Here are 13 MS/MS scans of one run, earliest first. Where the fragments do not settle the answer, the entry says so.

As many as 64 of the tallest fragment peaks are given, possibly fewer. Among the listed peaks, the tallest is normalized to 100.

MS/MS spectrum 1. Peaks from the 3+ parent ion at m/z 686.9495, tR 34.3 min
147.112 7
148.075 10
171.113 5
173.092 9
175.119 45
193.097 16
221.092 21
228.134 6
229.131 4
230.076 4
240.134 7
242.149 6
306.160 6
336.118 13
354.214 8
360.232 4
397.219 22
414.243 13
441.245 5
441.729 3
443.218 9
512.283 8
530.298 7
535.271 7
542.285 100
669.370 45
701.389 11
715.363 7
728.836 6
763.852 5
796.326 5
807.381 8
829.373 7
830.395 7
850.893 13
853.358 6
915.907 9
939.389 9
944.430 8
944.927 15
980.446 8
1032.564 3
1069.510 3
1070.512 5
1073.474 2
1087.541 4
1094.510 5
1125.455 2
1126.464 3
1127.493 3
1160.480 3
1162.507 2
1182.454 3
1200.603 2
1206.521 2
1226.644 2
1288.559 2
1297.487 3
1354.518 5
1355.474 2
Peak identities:
ion	m/z
y1	175.119
y2	306.160
y3	443.218
y4	542.285
y10	1160.480
y11	1288.559
b2	221.092
b3	336.118
y16-H2O++	853.358
y18-H2O++	939.389
a2	193.097
internal-GDG	230.076
Leading candidate: YGDGGSSFQSTTGHC[Dioxidation]VHMR (confidence 0.80)

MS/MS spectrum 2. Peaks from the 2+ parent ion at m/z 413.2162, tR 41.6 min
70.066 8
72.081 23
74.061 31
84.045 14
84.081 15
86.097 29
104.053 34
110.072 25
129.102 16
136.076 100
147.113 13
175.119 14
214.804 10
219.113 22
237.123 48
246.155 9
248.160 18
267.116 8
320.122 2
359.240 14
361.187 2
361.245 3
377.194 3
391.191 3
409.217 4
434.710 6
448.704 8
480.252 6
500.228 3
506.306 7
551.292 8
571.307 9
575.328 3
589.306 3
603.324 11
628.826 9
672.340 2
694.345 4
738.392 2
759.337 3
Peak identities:
ion	m/z
y1	175.119
y2	246.155
y3	359.240
y4	506.306
y5	575.328
y6	738.392
b3	320.122
y6-NH3++	361.187
immonium L/I	86.097
immonium Y	136.076
Leading candidate: SYS[Dehydrated]FIAR (confidence 0.50) or S[Dehydrated]YSFIAR (confidence 0.20)

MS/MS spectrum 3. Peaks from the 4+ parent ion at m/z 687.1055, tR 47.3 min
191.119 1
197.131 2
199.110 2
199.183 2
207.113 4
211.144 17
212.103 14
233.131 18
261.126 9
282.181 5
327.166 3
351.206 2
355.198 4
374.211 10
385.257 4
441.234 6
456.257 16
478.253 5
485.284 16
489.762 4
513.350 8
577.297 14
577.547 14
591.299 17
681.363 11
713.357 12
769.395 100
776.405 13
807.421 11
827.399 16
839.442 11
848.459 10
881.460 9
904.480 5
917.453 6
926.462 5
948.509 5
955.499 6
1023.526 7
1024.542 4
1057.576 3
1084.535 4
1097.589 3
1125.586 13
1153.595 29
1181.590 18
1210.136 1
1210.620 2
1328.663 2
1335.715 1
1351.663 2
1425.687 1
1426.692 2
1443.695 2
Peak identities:
ion	m/z
y4	456.257
y6	713.357
y7	827.399
y8	955.499
y8++	478.253
y9	1084.535
y10	1181.590
y10++	591.299
y11	1328.663
y19++	1023.526
y21++	1153.595
y21+++	769.395
y22++	1210.136
y23+++	839.442
b4	327.166
b3-H2O	212.103
internal-PL	211.144
internal-PY-CO	233.131
internal-PY	261.126
internal-APL	282.181
internal-PEK	355.198
internal-LPY	374.211
Leading candidate: ASAPLPYGGPR[Dimethyl]GPAPFPEKNEQPPSR (confidence 0.35)

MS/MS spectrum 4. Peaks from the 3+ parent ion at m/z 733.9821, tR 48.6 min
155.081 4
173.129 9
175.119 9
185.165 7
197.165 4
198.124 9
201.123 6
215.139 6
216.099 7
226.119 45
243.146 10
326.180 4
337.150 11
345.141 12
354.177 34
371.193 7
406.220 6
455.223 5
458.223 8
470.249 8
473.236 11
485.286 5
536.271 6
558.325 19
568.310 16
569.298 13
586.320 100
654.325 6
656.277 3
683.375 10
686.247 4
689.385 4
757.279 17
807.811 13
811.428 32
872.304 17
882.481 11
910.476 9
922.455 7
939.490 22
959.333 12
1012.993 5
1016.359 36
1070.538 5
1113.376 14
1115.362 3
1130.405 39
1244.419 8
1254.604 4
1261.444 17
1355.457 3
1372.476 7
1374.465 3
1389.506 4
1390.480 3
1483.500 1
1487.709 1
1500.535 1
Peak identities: no ion series assigned
Leading candidate: unassigned

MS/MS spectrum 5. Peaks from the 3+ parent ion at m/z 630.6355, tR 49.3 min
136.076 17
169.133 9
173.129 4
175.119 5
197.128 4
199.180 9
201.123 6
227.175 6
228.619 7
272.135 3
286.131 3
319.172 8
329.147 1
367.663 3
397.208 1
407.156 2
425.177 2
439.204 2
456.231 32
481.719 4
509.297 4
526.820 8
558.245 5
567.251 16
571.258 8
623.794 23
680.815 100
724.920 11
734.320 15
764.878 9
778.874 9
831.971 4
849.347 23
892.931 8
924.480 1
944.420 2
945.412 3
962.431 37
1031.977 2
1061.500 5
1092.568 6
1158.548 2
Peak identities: no ion series assigned
Leading candidate: no reliable match

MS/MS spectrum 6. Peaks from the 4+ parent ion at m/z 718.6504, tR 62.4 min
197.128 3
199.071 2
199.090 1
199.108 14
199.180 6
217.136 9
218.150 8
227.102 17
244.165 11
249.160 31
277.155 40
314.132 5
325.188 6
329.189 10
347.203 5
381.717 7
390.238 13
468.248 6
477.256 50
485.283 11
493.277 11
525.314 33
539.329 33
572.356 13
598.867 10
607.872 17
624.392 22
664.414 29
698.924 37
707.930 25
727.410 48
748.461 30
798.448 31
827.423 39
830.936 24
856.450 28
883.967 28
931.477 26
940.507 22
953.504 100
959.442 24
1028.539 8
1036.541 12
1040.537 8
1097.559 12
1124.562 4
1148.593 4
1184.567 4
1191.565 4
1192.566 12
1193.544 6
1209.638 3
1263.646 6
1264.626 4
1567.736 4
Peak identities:
ion	m/z
y3	329.189
y5	539.329
y7	727.410
y8	856.450
y9	953.504
y9++	477.256
y10	1040.537
y11	1097.559
b11++	572.356
b12++	607.872
b13++	664.414
b14++	707.930
y9-H2O++	468.248
b12-H2O++	598.867
b14-H2O++	698.924
b15-H2O++	748.461
internal-TP	199.108
internal-PE	227.102
internal-SPE	314.132
Leading candidate: GR[Methyl]GILILPAHTALSVSSSGSPESTPLGPR (confidence 0.30)

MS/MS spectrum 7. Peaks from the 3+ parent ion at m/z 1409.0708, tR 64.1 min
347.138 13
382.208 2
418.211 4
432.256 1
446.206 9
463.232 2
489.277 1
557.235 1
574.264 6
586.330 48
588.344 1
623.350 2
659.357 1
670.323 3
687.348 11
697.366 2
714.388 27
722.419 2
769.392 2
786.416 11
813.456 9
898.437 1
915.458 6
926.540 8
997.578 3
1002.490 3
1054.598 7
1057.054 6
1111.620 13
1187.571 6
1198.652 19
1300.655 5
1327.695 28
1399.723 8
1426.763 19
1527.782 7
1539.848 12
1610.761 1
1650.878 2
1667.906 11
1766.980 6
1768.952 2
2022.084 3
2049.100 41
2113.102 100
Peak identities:
ion	m/z
y23++	1187.571
y27++	1399.723
b12	1426.763
b13	1539.848
b10-NH3++	586.330
Leading candidate: ILAPRHVWSQHTLPITDLHCGFGGPMARVATASLDQTVK selected as M+1 (confidence 0.60)

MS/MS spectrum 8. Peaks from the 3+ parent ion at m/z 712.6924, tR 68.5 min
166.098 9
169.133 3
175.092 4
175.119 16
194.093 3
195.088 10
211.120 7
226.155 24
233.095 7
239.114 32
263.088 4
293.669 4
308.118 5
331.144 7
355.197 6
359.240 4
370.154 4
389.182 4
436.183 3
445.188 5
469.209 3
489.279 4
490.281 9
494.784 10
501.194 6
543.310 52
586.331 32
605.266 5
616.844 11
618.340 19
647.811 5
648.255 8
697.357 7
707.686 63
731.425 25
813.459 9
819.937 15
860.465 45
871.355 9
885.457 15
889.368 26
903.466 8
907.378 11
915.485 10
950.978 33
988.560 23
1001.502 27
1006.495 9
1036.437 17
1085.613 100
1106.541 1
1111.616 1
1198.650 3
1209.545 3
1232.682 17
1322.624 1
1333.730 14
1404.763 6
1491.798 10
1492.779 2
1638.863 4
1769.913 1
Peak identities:
ion	m/z
y11	1404.763
y13	1638.863
y13++	819.937
y14	1769.913
y14++	885.457
y2-H2O	226.155
Leading candidate: TTYMAYHYFRSKGWVPK selected as M+1 (confidence 0.60)

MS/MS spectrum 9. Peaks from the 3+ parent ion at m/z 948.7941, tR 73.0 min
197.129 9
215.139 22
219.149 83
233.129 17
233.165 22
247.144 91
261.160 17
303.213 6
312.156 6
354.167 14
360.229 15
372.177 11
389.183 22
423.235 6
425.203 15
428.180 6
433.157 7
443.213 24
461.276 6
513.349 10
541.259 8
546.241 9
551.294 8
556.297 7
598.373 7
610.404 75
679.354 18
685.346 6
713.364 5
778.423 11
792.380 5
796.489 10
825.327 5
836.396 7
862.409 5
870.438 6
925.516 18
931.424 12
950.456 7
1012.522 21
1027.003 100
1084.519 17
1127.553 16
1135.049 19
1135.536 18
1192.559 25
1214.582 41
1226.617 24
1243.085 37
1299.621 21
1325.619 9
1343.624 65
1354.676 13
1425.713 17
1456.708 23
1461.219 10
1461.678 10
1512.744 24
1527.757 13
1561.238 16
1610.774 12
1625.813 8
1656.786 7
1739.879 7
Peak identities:
ion	m/z
y2	303.213
y4	513.349
y5	610.404
y6	796.489
y7	925.516
y10	1226.617
y11	1354.676
y12	1425.713
y12++	713.364
y13	1512.744
y14	1625.813
y15	1739.879
y15++	870.438
y18++	1027.003
y19++	1084.519
y20++	1135.049
y21++	1192.559
y22++	1243.085
y23++	1299.621
b2	247.144
b3	360.229
b4	461.276
b7	792.380
a2	219.149
internal-LT-H2O	197.129
internal-LT	215.139
internal-FL-CO	233.165
internal-FL	261.160
internal-PSEN	428.180
internal-TDTD	433.157
internal-PSENL	541.259
Leading candidate: VFLTDTDPSENLSAQGEDEWPPLRK (confidence 0.75)

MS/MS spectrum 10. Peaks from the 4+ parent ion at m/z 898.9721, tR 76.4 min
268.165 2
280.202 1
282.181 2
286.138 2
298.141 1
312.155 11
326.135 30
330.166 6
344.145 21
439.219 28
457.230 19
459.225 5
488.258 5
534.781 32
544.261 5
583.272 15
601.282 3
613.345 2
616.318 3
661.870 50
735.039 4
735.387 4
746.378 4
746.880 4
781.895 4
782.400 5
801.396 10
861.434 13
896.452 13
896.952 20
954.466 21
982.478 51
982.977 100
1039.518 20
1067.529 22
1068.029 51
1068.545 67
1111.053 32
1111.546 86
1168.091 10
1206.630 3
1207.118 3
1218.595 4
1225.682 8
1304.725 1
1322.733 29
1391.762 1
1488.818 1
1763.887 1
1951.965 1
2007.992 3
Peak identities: no ion series assigned
Leading candidate: no peptide assigned

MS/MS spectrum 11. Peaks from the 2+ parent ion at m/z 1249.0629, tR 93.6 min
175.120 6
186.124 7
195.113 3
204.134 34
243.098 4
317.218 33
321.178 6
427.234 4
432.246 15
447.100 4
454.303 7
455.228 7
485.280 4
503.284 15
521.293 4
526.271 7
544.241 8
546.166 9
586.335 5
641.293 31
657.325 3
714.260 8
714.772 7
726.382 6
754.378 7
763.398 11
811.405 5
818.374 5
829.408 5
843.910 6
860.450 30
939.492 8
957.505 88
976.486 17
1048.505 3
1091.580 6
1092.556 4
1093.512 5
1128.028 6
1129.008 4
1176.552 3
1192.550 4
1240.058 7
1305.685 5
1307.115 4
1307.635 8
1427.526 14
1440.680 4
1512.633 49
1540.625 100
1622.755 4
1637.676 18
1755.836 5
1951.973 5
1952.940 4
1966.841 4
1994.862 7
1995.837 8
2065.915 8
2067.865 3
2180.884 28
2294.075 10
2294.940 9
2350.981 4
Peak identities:
ion	m/z
y2	204.134
y3	317.218
y4	432.246
y5	503.284
y7	763.398
y8	860.450
y9	957.505
b13	1427.526
b14	1540.625
b15	1637.676
b18	1994.862
y2-H2O	186.124
y9-H2O	939.492
y16-H2O	1755.836
y18-H2O	1951.973
y18-NH3	1952.940
y18-H2O++	976.486
a14	1512.633
a18	1966.841
p-H2O++	1240.058
internal-PP	195.113
internal-PPPY	455.228
internal-PPYAD	544.241
internal-PPPYAD	641.293
internal-PPYADL	657.325
Leading candidate: AECCVPVCPRPM[Oxidation]CIPPPYADLGK, carrying a sodium ion in place of a proton (+21.982 Da) at an undetermined site (confidence 0.40)

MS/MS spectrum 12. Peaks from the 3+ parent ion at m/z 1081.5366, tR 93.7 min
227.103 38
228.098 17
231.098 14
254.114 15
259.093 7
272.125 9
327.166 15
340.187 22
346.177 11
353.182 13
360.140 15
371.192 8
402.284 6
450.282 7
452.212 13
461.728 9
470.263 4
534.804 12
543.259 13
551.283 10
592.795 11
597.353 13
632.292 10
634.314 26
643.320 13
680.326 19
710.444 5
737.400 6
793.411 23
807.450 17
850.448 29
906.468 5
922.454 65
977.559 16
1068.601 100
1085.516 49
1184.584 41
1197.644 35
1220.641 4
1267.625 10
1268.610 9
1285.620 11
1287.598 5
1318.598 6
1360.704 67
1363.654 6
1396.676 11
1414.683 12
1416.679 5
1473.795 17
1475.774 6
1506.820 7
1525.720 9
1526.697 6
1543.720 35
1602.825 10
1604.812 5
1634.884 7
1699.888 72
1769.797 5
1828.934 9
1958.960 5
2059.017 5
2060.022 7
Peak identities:
ion	m/z
y3	450.282
y4	597.353
y8	1068.601
y8++	534.804
y9	1197.644
y10	1360.704
y11	1473.795
y11++	737.400
y12	1602.825
y13	1699.888
y13++	850.448
y14	1828.934
y16	2059.017
b5	452.212
b6	551.283
b7	680.326
b8	793.411
b9	922.454
b10	1085.516
b11	1184.584
b13	1414.683
b14	1543.720
b12-H2O	1267.625
b13-H2O	1396.676
b14-H2O	1525.720
internal-EP	227.103
internal-TE	231.098
internal-EE	259.093
internal-PEI	340.187
internal-TEE	360.140
internal-PEIYE	632.292
y16 iso1	2060.022
Leading candidate: PPAADVEIEYVTEEPEIYEPNFIFFKR (confidence 0.99)
Mods: none | Monoisotopic mass: 3241.5859 Da | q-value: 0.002 | Protein match: Splicing factor 3B subunit 2 (Sf3b2, Q3UJB0) | Specificity: one end was not made by the enzyme | Order not shown by the fragments: P1-D5, T12-E13, P20-I23, F25-R27

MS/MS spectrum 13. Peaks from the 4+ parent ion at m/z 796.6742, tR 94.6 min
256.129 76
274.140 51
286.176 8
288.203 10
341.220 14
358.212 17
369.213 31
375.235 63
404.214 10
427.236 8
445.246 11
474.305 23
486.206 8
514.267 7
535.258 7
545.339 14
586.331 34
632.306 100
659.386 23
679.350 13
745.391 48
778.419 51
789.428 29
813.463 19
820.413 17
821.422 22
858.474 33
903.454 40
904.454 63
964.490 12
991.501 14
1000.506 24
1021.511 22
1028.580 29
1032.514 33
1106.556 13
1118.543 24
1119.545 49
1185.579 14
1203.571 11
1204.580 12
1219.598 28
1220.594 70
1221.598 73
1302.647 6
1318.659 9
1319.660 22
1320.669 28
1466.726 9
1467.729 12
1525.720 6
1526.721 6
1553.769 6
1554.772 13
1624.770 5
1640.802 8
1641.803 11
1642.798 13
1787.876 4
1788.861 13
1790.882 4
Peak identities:
ion	m/z
y3	404.214
y4	535.258
y5	632.306
y6	745.391
y7	858.474
y9	1028.580
b3	286.176
b16++	964.490
b18++	1021.511
b20++	1106.556
Leading candidate: SVVWENKHITWFATLDGGIGLLLPMQEK selected as M+1 (confidence 0.90)
Mods: none | Monoisotopic mass: 3181.6634 Da | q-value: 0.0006 | Protein match: Cleavage and polyadenylation specificity factor subunit 1 (Cpsf1, Q9EPU4) | Order not shown by the fragments: S1-V3, W4-D16, Q26-K28

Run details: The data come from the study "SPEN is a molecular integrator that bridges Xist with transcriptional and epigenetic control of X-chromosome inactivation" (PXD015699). Organism: Mus musculus. Digested with trypsin. Acquired on Q Exactive HF-X with HCD.